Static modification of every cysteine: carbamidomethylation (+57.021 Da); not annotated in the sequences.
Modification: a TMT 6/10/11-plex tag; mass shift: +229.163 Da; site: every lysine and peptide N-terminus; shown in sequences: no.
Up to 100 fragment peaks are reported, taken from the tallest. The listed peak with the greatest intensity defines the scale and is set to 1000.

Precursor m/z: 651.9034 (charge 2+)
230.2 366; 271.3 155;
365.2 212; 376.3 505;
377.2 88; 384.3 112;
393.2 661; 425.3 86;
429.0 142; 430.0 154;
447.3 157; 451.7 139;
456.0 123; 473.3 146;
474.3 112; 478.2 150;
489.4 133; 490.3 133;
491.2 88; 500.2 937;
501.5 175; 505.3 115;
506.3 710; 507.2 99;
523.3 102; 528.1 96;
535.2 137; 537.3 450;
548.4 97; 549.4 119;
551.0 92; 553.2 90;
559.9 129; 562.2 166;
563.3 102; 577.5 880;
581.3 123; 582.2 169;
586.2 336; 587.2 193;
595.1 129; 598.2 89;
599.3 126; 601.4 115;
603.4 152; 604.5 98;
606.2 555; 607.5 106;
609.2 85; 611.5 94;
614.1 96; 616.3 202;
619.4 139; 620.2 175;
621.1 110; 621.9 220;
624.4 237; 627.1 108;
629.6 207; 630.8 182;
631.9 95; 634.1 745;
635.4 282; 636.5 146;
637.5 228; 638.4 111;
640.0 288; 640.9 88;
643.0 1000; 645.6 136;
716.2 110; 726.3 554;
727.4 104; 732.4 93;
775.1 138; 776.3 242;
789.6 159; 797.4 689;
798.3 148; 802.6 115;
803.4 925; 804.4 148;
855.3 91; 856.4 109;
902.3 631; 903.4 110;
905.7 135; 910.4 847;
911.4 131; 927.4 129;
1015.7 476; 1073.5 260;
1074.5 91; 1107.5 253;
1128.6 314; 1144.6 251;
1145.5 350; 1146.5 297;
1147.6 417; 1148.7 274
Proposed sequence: YIAPEVLLR
Certainty: weak, 50%
Competing matches: YIAPEVILR - weak, 50%
Peak labels, taking the likeliest candidate: 643.0 (parent-H2O^2) | 500.2 (y4) | 803.4 (b5) | 577.5 (b3) | 910.4 (y8) | 506.3 (b2) | 797.4 (y7) | 393.2 (b1) | 902.3 (b6) | 726.3 (y6) | 1015.7 (b7) | 1128.6 (b8) | 365.2 (a1) | 478.2 (a2) | 798.3 (y7+i) | 804.4 (b5+i) | 911.4 (y8+i) | 549.4 (a3) | 903.4 (b6+i) | 727.4 (y6+i) | 507.2 (b2+i)

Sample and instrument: Sample: Homo sapiens. The study maps proteins near the angiotensin II type 1 receptor (AT1R) after stimulation with six ligands of different bias (full agonist, partial agonist, G protein-biased and beta-arrestin-biased agonists) at 90 s, 10 min and 60 min, using APEX peroxidase proximity labeling in receptor-overexpressing cells. Biotinylated proteins were enriched and quantified by multiplexed TMT proteomics, with four independent experiments per time point. Digested with trypsin. Fragmentation technique: CID. MS2 resolution: low (0.5 m/z tolerance).